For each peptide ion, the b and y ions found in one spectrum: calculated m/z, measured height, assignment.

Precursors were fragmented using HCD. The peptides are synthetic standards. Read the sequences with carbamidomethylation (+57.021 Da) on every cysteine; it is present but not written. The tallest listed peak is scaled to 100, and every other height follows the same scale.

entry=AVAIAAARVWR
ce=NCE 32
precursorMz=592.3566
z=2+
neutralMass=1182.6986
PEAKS
171.113,72 (b2)
175.119,74 (y1)
242.150,100 (b3)
355.234,16 (b4)
361.198,10 (y2)
362.727,2 (b8²⁺)
379.725,5 (y6²⁺)
415.243,7 (y7²⁺)
426.271,7 (b5)
460.267,11 (y3)
471.785,12 (y8²⁺)
497.308,3 (b6)
507.304,37 (y9²⁺)
556.838,12 (y10²⁺)
568.345,2 (b7)
687.405,5 (y5)
724.446,8 (b8)
758.442,10 (y6)
823.515,9 (b9)
829.479,23 (y7)
942.563,7 (y8)
1009.594,27 (b10)
1013.600,9 (y9)
END

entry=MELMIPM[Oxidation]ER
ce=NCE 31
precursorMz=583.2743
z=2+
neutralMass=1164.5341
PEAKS
175.119,15 (y1)
261.090,86 (b2)
274.628,5 (y4²⁺)
374.174,57 (b3)
505.215,7 (b4)
548.250,100 (y4)
661.334,42 (y5)
792.374,55 (y6)
905.458,39 (y7)
1034.501,6 (y8)
END

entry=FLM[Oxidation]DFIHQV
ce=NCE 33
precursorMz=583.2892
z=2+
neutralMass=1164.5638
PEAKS
118.086,3 (y1)
246.145,21 (y2)
261.160,45 (b2)
383.204,100 (y3)
408.195,13 (b3)
453.213,4 (y7²⁺)
496.288,20 (y4)
509.755,5 (y8²⁺)
523.222,16 (b4)
643.356,19 (y5)
758.383,45 (y6)
905.419,79 (y7)
1018.503,14 (y8)
END

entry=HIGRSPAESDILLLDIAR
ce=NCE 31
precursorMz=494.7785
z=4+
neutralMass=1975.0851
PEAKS
175.119,9 (y1)
246.156,5 (y2)
251.150,7 (b2)
294.179,3 (y5²⁺)
359.240,21 (y3)
360.201,2 (b7²⁺)
424.722,3 (b8²⁺)
468.238,1 (b9²⁺)
474.267,47 (y4)
525.752,100 (b10²⁺)
582.294,75 (b11²⁺)
587.351,50 (y5)
638.836,34 (b12²⁺)
695.378,6 (b13²⁺)
700.435,26 (y6)
813.519,2 (y7)
1050.496,14 (b10)
1163.580,4 (b11)
1276.664,1 (b12)
END

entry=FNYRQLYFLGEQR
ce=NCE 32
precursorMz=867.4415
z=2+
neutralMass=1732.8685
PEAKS
175.119,42 (y1)
262.119,30 (b2)
303.178,100 (y2)
425.182,5 (b3)
432.220,2 (y3)
489.242,24 (y4)
566.782,1 (b8²⁺)
581.283,24 (b4)
602.326,18 (y5)
655.354,10 (y10²⁺)
709.342,7 (b5)
736.886,15 (y11²⁺)
749.394,32 (y6)
793.907,5 (y12²⁺)
822.426,19 (b6)
912.457,47 (y7)
985.489,25 (b7)
1025.542,29 (y8)
1132.557,20 (b8)
1153.600,39 (y9)
1245.641,26 (b9)
1302.663,13 (b10)
1431.706,50 (b11)
1559.764,10 (b12)
END

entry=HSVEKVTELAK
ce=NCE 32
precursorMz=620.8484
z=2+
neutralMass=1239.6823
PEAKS
147.113,49 (y1)
218.150,43 (y2)
225.098,100 (b2)
324.167,15 (b3)
331.234,20 (y3)
453.209,23 (b4)
512.277,7 (b9²⁺)
547.796,8 (b10²⁺)
552.319,27 (y10²⁺)
561.324,25 (y5)
581.304,5 (b5)
660.393,15 (y6)
788.488,16 (y7)
910.463,6 (b8)
917.530,24 (y8)
1016.599,47 (y9)
1023.547,21 (b9)
1103.631,51 (y10)
END

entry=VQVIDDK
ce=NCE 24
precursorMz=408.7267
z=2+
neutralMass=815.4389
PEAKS
147.113,6 (y1)
228.134,48 (b2)
262.140,23 (y2)
295.163,1 (y5²⁺)
327.203,8 (b3)
359.193,6 (y6²⁺)
377.167,12 (y3)
490.251,20 (y4)
555.314,2 (b5)
589.319,100 (y5)
717.378,34 (y6)
END

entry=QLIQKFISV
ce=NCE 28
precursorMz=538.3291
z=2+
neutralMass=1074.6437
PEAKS
118.086,23 (y1)
205.118,100 (y2)
242.150,37 (b2)
318.202,6 (y3)
355.234,14 (b3)
361.216,2 (y6²⁺)
379.732,2 (b6²⁺)
417.758,10 (y7²⁺)
436.274,1 (b7²⁺)
479.790,11 (b8²⁺)
483.293,4 (b4)
593.366,39 (y5)
611.388,4 (b5)
721.424,35 (y6)
758.456,15 (b6)
834.508,41 (y7)
871.540,17 (b7)
947.592,4 (y8)
958.572,5 (b8)
END

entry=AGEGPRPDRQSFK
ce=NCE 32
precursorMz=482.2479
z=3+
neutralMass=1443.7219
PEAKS
129.066,12 (b2)
147.113,6 (y1)
255.140,1 (y4²⁺)
258.108,2 (b3)
294.181,1 (y2)
315.130,1 (b4)
333.190,4 (y5²⁺)
381.213,1 (y3)
439.230,2 (y7²⁺)
468.736,2 (b9²⁺)
509.272,1 (y4)
517.281,1 (y8²⁺)
532.765,1 (b10²⁺)
565.807,9 (y9²⁺)
568.284,1 (b6)
576.281,8 (b11²⁺)
594.318,51 (y10²⁺)
649.815,19 (b12²⁺)
658.839,45 (y11²⁺)
665.373,4 (y5)
687.350,100 (y12²⁺)
780.363,4 (b8)
877.453,3 (y7)
END

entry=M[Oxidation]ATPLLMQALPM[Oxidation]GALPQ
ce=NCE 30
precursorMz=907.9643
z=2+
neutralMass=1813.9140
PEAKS
147.076,13 (y1)
244.129,100 (y2)
320.127,2 (b3)
357.213,5 (y3)
643.348,2 (b6)
729.360,8 (y7)
973.485,9 (b9)
1086.569,10 (b10)
END

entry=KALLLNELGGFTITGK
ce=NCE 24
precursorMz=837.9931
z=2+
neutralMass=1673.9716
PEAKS
147.113,11 (y1)
200.139,10 (b2)
204.134,42 (y2)
305.182,91 (y3)
313.223,29 (b3)
418.266,18 (y4)
426.307,59 (b4)
519.314,20 (y5)
539.392,75 (b5)
578.840,3 (b11²⁺)
629.364,13 (b12²⁺)
653.434,16 (b6)
666.382,7 (y6)
685.906,3 (b13²⁺)
723.404,23 (y7)
736.430,15 (b14²⁺)
738.427,10 (y14²⁺)
764.940,4 (b15²⁺)
773.946,7 (y15²⁺)
780.425,81 (y8)
782.477,32 (b7)
893.509,64 (y9)
895.561,48 (b8)
952.583,16 (b9)
1009.604,4 (b10)
1022.552,36 (y10)
1136.595,100 (y11)
1156.672,17 (b11)
1249.679,74 (y12)
1257.720,18 (b12)
1362.763,27 (y13)
1370.804,33 (b13)
1471.852,14 (b14)
1475.847,10 (y14)
1528.873,4 (b15)
1546.884,13 (y15)
END

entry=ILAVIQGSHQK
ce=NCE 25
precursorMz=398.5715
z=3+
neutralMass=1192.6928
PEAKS
147.113,7 (y1)
206.619,1 (y3²⁺)
227.175,39 (b2)
250.135,1 (y4²⁺)
275.171,9 (y2)
278.646,1 (y5²⁺)
298.213,10 (b3)
342.675,10 (y6²⁺)
397.281,11 (b4)
399.217,69 (y7²⁺)
412.230,6 (y3)
448.751,30 (y8²⁺)
484.270,100 (y9²⁺)
499.262,7 (y4)
510.365,1 (b5)
540.812,47 (y10²⁺)
556.284,64 (y5)
684.342,43 (y6)
797.426,46 (y7)
896.495,7 (y8)
967.532,2 (y9)
END